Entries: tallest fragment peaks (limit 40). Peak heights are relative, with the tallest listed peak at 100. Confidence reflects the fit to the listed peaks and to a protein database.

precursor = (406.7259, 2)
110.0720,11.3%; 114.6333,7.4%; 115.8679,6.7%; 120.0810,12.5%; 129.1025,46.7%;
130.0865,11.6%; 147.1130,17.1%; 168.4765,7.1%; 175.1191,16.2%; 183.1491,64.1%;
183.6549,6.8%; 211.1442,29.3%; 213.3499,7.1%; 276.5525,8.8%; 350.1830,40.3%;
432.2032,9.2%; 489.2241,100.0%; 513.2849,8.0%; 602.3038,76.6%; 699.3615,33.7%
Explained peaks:
  175.1191 y1
  183.1491 a2
  211.1442 b2
  350.1830 y6++
  432.2032 y3
  489.2241 y4
  602.3038 y5
  699.3615 y6
Matches:
- LPLGPC[+57.0215]R (confidence 99%)
Molecular formula: C35H61N11O9S | Calculated mass: 811.4374 Da | Mass error: -0.2 ppm | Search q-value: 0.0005

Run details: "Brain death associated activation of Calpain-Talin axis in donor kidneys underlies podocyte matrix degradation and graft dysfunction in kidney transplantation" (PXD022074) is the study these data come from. The sample is from Homo sapiens. Sample conditions: run type: fraction series; material: kidney cortex biopsy, pooled; fraction: gel slice 05. The digest was prepared with trypsin. Mass spectrometer: Q Exactive HF.